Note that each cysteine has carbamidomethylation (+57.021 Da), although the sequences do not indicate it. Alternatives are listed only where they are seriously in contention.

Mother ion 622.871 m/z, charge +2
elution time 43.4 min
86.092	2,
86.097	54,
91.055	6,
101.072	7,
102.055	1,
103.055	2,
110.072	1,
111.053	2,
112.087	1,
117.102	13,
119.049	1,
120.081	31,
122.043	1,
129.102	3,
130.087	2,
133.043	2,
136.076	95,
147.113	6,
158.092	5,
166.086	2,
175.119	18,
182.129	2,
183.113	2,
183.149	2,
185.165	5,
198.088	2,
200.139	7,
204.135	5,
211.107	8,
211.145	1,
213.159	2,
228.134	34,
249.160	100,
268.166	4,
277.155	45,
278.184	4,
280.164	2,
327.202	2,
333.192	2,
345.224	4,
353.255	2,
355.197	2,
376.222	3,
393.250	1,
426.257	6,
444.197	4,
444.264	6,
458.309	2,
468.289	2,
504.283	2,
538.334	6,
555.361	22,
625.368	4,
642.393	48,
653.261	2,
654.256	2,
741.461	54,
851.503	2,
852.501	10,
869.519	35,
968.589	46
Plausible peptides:
  YIVQVSPLGIR - firm
Modifications: none; Theoretical neutral mass: 1243.7289 Da; Matched intensity: 85%; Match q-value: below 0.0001; Protein match: Cleavage and polyadenylation specificity factor subunit 1 (CPSF1, Q10570); Protein's organism: Homo sapiens; Neutral mass: 1243.727 Da; Residues whose order the peaks leave open: Y1-I2, G9-I10
Peak annotations:
ion	m/z
immonium L/I	86.10
immonium Q	101.07
immonium R-NH3	112.09
immonium Y	136.08
y1-NH3+	158.09
y1+	175.12
int PL-CO	183.15
int IV-CO	185.17
int VQ-CO	200.14
int PL	211.15
int IV	213.16
int VQ	228.13
a2+	249.16
int PLG	268.17
b2+	277.16
y5++	278.18
int VQV	327.20
y3+	345.22
int SPLG	355.20
b3+	376.22
y8-H2O++	426.26
y4+	458.31
b4+	504.28
y5-NH3+	538.33
y5+	555.36
y6-NH3+	625.37
y6+	642.39
y7+	741.46
y8-H2O+	851.50
y8-NH3+	852.50
y8+	869.52
y9+	968.59

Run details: Organism of origin: Homo sapiens. Conditions of this sample: strain: Flp-In T-REx HEK293; material: cell lysate; genotype: stable expression of EGFP-CALCOCO1; treatment: bait: EGFP-CALCOCO1; extract: GFP immunoprecipitate. Digestion protease: trypsin. Instrument used: Q Exactive. Fragmentation used: HCD.